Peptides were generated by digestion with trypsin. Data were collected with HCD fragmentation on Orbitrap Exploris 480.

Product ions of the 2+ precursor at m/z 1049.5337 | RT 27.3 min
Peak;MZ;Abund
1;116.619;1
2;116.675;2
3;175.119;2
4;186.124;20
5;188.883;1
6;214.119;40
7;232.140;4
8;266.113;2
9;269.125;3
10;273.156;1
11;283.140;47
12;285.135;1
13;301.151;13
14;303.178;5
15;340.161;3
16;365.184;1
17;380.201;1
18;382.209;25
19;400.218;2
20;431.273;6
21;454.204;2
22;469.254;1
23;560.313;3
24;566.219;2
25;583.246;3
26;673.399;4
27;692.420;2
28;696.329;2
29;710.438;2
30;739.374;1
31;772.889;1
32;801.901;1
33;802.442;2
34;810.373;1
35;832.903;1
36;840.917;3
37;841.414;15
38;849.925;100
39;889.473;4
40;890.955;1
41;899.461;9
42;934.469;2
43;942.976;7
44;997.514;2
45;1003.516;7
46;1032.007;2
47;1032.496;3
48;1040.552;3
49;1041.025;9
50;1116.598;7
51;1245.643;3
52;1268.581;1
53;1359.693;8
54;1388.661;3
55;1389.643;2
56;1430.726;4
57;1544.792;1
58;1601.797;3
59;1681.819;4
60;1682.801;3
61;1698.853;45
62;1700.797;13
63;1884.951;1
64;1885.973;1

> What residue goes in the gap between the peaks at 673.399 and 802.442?
For a gap of 129.043, the match is glutamate (E), with residue mass 129.043.

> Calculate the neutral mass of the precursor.
2097.053 Da. Working: subtract the proton mass 1.00728 from the m/z, then multiply by 2.

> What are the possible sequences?
  NVSVPGNANELNSELEKAGR 99%

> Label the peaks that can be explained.
175.119 y1, 186.124 a2, 214.119 b2, 232.140 y2, 269.125 internal PGN, 273.156 a3, 283.140 b3-H2O, 301.151 b3, 303.178 y3, 340.161 internal PGNA, 382.209 b4-H2O, 400.218 b4, 431.273 y4, 454.204 internal PGNAN, 560.313 y5, 583.246 internal PGNANE, 673.399 y6, 739.374 b8, 772.889 y14++, 802.442 y7, 840.917 y16-H2O++, 841.414 y16-NH3++, 849.925 y16++, 889.473 y8, 890.955 y17-NH3++, 899.461 y17++, 934.469 y18-NH3++, 942.976 y18++, 1003.516 y9, 1041.025 prec-NH3++, 1116.598 y10, 1245.643 y11, 1359.693 y12, 1430.726 y13, 1601.797 y15, 1681.819 y16-NH3, 1698.853 y16, 1884.951 y18

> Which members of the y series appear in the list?
y1, y2, y3, y4, y5, y6, y7, y8, y9, y10, y11, y12, y13, y14, y15, y16, y17 and y18.

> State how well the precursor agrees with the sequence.
theoretical_mz=1049.5298; error=+3.7 ppm.